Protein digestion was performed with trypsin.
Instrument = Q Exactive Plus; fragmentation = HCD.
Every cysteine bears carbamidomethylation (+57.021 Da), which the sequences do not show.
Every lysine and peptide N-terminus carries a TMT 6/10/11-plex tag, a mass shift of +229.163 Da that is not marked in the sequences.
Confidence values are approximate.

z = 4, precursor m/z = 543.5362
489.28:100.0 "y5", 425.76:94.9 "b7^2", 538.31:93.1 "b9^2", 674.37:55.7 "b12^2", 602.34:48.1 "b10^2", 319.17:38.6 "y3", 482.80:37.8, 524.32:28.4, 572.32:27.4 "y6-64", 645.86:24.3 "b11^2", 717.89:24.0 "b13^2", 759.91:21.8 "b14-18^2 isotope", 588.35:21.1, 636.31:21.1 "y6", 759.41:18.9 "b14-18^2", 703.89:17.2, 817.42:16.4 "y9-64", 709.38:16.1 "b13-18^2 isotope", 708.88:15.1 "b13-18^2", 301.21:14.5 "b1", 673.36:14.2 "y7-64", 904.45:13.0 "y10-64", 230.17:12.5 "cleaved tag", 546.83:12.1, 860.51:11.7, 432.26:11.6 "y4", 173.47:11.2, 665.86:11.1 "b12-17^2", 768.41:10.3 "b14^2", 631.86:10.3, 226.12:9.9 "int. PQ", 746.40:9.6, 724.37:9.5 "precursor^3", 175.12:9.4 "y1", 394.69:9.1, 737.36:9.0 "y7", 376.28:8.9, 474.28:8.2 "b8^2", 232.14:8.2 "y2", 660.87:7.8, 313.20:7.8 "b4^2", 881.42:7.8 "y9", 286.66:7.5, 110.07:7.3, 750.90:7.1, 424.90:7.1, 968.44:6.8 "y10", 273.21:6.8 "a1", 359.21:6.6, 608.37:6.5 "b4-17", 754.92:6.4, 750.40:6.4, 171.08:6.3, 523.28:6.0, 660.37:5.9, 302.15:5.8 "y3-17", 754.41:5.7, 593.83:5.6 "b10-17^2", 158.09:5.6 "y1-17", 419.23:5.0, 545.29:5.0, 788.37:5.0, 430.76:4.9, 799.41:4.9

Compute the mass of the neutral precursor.
The m/z less the proton mass (1.00728), all multiplied by 4, is 2170.116 Da.

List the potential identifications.
APARPAGPQQSGSTM[Oxidation]GLSGR [confident]

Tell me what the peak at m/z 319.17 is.
Ion: y3. m/z: 319.17. Corresponds to the last 3 residues (SGR), charge 1+.

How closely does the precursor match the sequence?
Theoretical m/z 543.5352; mass error +1.9 ppm.

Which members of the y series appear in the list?
y1, y2, y3, y4, y5, y6, y7, y9 and y10.

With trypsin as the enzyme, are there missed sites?
No, none.